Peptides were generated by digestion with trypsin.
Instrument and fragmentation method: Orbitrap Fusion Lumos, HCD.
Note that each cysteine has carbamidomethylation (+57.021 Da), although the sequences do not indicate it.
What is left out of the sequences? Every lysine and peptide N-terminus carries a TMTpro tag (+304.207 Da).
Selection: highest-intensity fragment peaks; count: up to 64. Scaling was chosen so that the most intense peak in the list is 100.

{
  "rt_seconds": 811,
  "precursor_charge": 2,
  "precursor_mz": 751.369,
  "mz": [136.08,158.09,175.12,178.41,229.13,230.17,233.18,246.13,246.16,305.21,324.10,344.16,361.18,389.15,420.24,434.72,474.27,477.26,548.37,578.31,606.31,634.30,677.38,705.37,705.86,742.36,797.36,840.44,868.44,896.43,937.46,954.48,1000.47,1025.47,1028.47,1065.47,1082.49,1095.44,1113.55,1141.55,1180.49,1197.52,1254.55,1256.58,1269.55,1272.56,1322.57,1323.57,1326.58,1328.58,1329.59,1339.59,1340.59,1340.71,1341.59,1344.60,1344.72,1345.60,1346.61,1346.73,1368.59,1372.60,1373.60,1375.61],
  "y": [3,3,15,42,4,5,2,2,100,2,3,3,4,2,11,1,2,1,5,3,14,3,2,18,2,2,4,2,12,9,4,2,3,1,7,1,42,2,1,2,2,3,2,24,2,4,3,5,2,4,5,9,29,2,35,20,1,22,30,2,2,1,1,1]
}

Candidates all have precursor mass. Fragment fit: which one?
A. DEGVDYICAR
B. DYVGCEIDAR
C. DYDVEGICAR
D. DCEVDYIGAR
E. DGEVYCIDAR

Answer E: DGEVYCIDAR. The matched b and y ions number 9 for A, 9 for B, 5 for C, 5 for D and 17 for E.

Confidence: near certain
Assignments: 136.08 imm(Y) | 158.09 y(1)-NH3 | 175.12 y(1) | 229.13 y(2)-NH3 | 246.16 y(2) | 305.21 whole tag | 324.10 int(YC) | 344.16 y(3)-NH3 | 361.18 y(3) | 389.15 int(CID) | 420.24 b(1) | 474.27 y(4) | 477.26 b(2) | 578.31 a(3) | 606.31 b(3) | 634.30 y(5) | 677.38 a(4) | 705.37 b(4) | 742.36 prec-H2O++ | 797.36 y(6) | 840.44 a(5) | 868.44 b(5) | 896.43 y(7) | 1000.47 a(6) | 1025.47 y(8) | 1028.47 b(6) | 1065.47 y(9)-NH3 | 1082.49 y(9) | 1113.55 a(7) | 1141.55 b(7) | 1256.58 b(8)